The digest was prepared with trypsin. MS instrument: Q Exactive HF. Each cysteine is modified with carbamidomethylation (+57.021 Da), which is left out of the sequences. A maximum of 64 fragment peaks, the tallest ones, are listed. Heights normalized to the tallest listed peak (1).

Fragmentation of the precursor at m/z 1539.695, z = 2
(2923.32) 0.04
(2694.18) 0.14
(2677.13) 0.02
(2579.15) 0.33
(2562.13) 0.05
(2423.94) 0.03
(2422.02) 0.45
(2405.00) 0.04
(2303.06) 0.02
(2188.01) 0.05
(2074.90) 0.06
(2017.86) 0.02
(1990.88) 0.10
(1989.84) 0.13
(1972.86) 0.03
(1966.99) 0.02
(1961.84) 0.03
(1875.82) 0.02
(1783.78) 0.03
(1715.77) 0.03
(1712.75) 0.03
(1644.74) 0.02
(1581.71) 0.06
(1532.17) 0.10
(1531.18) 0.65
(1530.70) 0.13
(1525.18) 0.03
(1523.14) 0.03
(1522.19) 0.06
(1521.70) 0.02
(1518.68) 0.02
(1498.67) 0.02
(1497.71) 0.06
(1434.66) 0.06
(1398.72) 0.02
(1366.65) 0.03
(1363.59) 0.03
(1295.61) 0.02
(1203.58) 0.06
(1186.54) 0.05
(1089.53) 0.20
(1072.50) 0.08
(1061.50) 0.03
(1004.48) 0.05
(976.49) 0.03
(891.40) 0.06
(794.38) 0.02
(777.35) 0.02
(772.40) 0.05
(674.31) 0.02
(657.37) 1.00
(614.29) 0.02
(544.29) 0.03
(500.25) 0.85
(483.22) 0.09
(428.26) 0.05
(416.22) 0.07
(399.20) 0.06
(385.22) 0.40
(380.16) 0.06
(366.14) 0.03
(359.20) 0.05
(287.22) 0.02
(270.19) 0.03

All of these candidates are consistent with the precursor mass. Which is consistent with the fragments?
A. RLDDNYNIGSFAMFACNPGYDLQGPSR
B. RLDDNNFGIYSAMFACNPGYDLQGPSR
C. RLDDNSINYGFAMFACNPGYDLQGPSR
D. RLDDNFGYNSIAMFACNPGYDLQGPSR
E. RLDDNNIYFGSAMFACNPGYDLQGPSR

A.

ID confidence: secure, 99%
Peak annotations: 657.37: y6+ | 500.25: b4+ | 1531.18: precursor-NH3++ | 2422.02: b21+ | 385.22: b3+ | 2579.15: y23+ | 1089.53: y10+ | 2694.18: y24+ | 1989.84: b17+ | 1530.70: precursor-H2O++ | 483.22: b4-NH3+ | 1072.50: y10-NH3+ | 416.22: y4+ | 1581.71: y14+ | 2074.90: y19+ | 891.40: b7+ | 1434.66: y13+ | 399.20: y4-NH3+ | 1203.58: y11+ | 2562.13: y23-NH3+ | 772.40: y7+ | 359.20: y3+ | 2188.01: y20+ | 1004.48: b8+ | 1186.54: y11-NH3+ | 2405.00: b21-NH3+ | 976.49: a8+ | 544.29: y5+ | 1715.77: b15+ | 270.19: b2+ | 1366.65: b12+ | 1972.86: b17-NH3+ | 1712.75: y15+ | 1783.78: y16+ | 1363.59: y12+ | 1061.50: b9+ | 777.35: b6+ | 1875.82: b16+ | 2677.13: y24-NH3+ | 614.29: b5+ | 1295.61: b11+ | 1644.74: b14+ | 2017.86: y18+